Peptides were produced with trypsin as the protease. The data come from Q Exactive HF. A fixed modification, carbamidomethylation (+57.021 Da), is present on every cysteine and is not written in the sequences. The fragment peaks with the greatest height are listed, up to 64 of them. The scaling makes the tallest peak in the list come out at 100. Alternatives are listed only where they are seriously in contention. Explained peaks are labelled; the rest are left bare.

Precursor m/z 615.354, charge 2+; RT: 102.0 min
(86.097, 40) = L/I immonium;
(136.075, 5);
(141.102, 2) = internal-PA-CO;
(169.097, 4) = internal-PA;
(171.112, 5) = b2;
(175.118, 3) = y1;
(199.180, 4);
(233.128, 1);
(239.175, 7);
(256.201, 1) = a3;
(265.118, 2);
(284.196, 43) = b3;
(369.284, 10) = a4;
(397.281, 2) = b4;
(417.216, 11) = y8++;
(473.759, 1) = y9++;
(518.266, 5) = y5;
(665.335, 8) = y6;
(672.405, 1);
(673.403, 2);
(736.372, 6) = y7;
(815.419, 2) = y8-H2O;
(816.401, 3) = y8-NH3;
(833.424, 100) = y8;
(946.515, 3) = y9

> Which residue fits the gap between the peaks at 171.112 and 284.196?
Peak-to-peak difference 113.084; matches leucine or isoleucine (L/I), residue mass 113.084.

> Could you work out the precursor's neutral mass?
1228.693 Da, i.e. (m/z − 1.00728) × 2.

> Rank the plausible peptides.
LGLIPAFGGTQR
Conf.: firm, 99%

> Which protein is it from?
Enoyl-CoA hydratase (BATR1942_02825, A0ABN3ZBH4), residues 137 to 148.

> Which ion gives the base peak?
m/z 833.424 is identified as y8, representing the last 8 residues (PAFGGTQR), charge 1+.

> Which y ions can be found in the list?
y1, y5, y6, y7, y8 and y9.